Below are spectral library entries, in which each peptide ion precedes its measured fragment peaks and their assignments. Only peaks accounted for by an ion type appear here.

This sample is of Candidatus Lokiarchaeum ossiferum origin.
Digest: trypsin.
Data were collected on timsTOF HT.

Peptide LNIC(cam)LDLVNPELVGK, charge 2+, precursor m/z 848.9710
228.133 | 10 = b2+
303.198 | 13 = y3+
341.223 | 10 = b3+
501.248 | 47 = b4+
502.233 | 12 = int(IC(cam)LD)
586.342 | 8 = a5+
597.308 | 11 = b5-NH3+
614.334 | 22 = b5+
642.378 | 71 = y6+
669.857 | 10 = y12-H2O++
711.349 | 8 = b6-H2O+
729.360 | 23 = b6+
735.407 | 16 = y13++
739.398 | 11 = y7-NH3+
756.423 | 100 = y7+
825.412 | 12 = b7-NH3+
855.495 | 52 = y8+
941.517 | 20 = b8+
968.579 | 41 = y9+
1055.562 | 8 = b9+
1083.601 | 59 = y10+
1196.682 | 37 = y11+
1356.721 | 26 = y12+
Confidence: near certain, 99%

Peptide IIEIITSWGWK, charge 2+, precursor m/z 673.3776
333.197 | 12 = y2+
356.219 | 47 = b3+
663.330 | 28 = y5+
683.445 | 9 = b6+
764.374 | 71 = y6+
859.447 | 9 = y7-H2O+
877.454 | 100 = y7+
990.544 | 51 = y8+
1119.577 | 94 = y9+
Confidence: near certain, 99%

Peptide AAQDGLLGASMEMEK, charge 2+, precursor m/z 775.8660
443.184 | 13 = b5+
556.271 | 28 = b6+
669.352 | 16 = b7+
695.821 | 7 = y13-H2O++
696.322 | 17 = y13-NH3++
704.829 | 25 = y13++
726.379 | 15 = b8+
754.308 | 8 = y6+
797.415 | 10 = b9+
825.348 | 14 = y7+
882.372 | 100 = y8+
995.463 | 30 = y9+
1165.562 | 14 = y11+
Confidence: near certain, 99%